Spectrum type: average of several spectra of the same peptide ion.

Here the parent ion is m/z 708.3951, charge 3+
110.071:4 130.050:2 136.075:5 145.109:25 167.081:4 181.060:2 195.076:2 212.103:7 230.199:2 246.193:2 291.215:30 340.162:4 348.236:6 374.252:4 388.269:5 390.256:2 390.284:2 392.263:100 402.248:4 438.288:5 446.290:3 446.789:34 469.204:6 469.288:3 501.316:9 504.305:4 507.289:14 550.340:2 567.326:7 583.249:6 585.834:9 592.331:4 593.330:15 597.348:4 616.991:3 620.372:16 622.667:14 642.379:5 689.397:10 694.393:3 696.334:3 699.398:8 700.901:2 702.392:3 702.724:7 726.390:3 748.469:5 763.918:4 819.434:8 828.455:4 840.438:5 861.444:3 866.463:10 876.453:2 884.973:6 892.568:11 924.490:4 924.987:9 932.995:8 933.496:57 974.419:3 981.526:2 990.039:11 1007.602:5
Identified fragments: 136.075 imm. Y, 145.109 tag ion, 212.103 internal PN, 230.199 a1, 291.215 y1, 340.162 internal PNQ, 374.252 y2-18, 392.263 y2, 446.789 y5^2+, 469.204 internal PNQE, 469.288 b3, 501.316 internal DK[iTRAQ4plex]L, 504.305 y6^2+, 507.289 y3, 583.249 internal PNQEN, 585.834 y7^2+, 597.348 b4, 620.372 y4, 622.667 y13^3+, 642.379 y8^2+, 696.334 internal PNQENL, 699.398 y9^2+, 702.392 parent-18^3+, 702.724 parent-17^3+, 726.390 b5, 763.918 y10^2+, 819.434 y11-17^2+, 840.438 b6, 866.463 b12^2+, 876.453 y12-17^2+, 884.973 y12^2+, 892.568 y5, 924.490 y13-18^2+, 924.987 y13-17^2+, 933.496 y13^2+, 1007.602 y6
Likeliest peptide: [iTRAQ4plex]-LPNQENLYDK[iTRAQ4plex]LDTK[iTRAQ4plex] [0.99]
Theoretical neutral mass: 2122.1636 Da
Matched intensity: 78%
Backbone bonds with an ion: 13 of 13
Order taken from the database: none

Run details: The sample analysed here came from Plasmodium falciparum. MS/MS fragmentation: HCD.